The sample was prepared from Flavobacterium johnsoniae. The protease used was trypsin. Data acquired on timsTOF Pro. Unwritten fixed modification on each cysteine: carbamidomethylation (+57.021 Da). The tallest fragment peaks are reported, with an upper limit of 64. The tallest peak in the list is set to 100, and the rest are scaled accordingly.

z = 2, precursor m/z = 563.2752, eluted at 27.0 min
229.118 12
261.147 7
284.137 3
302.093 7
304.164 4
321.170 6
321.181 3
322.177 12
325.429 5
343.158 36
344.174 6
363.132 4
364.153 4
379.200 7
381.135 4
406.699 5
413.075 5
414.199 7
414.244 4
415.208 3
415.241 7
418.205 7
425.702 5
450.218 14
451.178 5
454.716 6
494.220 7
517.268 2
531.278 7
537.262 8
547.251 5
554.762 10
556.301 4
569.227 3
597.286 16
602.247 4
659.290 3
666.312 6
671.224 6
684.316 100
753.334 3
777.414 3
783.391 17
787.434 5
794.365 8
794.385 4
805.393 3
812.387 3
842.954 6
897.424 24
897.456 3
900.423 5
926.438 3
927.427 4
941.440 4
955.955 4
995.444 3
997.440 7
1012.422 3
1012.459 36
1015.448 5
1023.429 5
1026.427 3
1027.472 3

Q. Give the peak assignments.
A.
- 321.181: y3 +SSK
- 450.218: y4 +E
- 597.286: y5 +F
- 684.316: y6 +S
- 783.391: y7 +V
- 897.424: y8 +N
- 1012.459: y9 +D
- 229.118: b2 +ID
- 343.158: b3 +N
- 666.312: y6-H2O
- 995.444: y9-NH3
- 554.762: precursor-NH3^2
- 451.178: int. SFES

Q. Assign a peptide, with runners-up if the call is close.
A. IDNVSFESSK [0.99]